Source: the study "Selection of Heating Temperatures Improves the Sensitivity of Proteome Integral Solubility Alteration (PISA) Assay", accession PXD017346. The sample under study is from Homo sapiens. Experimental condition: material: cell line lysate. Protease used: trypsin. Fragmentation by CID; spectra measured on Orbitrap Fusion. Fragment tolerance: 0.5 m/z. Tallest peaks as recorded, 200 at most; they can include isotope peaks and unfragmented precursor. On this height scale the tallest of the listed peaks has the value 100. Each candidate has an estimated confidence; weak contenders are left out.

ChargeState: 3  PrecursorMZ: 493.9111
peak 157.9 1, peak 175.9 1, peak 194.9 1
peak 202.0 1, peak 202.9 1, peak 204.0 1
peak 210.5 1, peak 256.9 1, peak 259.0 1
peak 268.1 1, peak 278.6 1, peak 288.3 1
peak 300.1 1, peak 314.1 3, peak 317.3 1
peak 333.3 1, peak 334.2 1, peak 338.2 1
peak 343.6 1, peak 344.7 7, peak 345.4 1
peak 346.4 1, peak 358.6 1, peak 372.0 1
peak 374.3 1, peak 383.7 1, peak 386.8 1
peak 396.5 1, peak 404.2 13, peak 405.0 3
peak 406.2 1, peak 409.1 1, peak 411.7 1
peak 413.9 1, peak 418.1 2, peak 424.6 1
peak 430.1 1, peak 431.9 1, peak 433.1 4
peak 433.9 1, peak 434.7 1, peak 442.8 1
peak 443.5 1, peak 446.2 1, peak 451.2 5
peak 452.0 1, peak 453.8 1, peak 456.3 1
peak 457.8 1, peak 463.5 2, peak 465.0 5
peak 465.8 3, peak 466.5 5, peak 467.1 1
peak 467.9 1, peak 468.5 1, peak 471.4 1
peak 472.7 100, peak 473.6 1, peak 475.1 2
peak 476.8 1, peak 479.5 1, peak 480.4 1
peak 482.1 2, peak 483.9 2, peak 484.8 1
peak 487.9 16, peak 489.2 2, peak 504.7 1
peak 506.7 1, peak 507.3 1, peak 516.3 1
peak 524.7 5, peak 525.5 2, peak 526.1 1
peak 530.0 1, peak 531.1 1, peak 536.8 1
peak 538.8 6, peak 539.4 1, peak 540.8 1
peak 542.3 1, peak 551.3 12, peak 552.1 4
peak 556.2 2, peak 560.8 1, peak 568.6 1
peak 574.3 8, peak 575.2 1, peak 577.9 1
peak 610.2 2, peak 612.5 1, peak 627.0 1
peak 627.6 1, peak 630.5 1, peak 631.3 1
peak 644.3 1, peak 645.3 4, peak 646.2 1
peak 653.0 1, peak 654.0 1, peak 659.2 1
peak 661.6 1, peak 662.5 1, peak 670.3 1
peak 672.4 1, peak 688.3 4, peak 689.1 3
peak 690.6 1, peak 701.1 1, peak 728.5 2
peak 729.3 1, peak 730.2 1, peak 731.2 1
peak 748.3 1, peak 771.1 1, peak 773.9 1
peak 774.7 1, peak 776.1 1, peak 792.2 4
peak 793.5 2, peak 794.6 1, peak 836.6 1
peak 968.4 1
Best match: (+229.16)-DGATAM(+15.99)HFAASR
P(correct): 99%
Next best: none close
PTMs: a TMT 6/10/11-plex tag on the N-terminus and oxidation on M6
Explained intensity: 30%
Bond coverage: 4 of 11
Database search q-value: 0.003
Neutral mass: 1478.711 Da
Ion assignments: 487.9: parent-H2O+++, 404.2: y4, 551.3: y5, 574.3: b4 or b9++, 344.7: y6++, 538.8: b8++, 792.2: b6, 688.3: y6, 645.3: b5, 552.1: y5 13C, 405.0: y4 13C, 418.1: y7++, 646.2: b5 13C